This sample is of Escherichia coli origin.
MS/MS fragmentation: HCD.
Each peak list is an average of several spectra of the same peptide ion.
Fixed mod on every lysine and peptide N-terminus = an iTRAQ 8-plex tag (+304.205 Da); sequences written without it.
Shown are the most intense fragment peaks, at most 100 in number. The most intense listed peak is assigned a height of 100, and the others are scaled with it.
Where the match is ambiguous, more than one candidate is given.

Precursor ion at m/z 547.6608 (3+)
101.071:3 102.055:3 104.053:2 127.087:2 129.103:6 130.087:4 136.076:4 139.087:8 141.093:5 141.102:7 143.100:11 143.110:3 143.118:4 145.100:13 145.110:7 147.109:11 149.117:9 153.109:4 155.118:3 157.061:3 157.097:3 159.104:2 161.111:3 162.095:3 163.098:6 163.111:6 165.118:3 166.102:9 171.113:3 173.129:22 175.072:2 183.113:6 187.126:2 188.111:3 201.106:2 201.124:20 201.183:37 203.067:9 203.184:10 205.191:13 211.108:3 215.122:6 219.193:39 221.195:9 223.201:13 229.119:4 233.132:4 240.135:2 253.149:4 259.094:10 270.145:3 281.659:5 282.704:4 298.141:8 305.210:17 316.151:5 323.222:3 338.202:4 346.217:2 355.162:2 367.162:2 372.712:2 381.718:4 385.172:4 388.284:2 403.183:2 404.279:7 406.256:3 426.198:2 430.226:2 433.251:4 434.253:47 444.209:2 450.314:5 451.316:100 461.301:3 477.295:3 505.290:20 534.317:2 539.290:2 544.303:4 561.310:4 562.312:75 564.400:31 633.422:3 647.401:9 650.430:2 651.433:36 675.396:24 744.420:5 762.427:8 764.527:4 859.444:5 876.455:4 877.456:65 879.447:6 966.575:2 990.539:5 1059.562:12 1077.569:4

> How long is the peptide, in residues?
It has 10 residues.

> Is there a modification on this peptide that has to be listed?
No, none to report.

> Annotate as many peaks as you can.
451.316: y1 +K
564.400: y2 +L
282.704: y2^2+
651.433: y3 +S
966.575: y6 +SDL
434.253: b1 +E
505.290: b2 +A
562.312: b3 +G
675.396: b4 +L
762.427: b5 +S
877.456: b6 +D
990.539: b7 +L
1077.569: b8 +S
633.422: y3-18
544.303: b3-18
744.420: b5-18
859.444: b6-18
1059.562: b8-18
406.256: a1
477.295: a2
534.317: a3
647.401: a4
143.118: GL-28 internal
171.113: GL internal
173.129: LS-28 internal
175.072: SD-28 internal
183.113: LS-18 internal
201.124: LS internal
203.067: SD internal
229.119: DL internal
298.141: LSD-18 internal
316.151: LSD internal
403.183: SDLS internal
102.055: imm E
305.210: cleaved tag

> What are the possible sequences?
- EAGLSDLSLK (prob. 99%)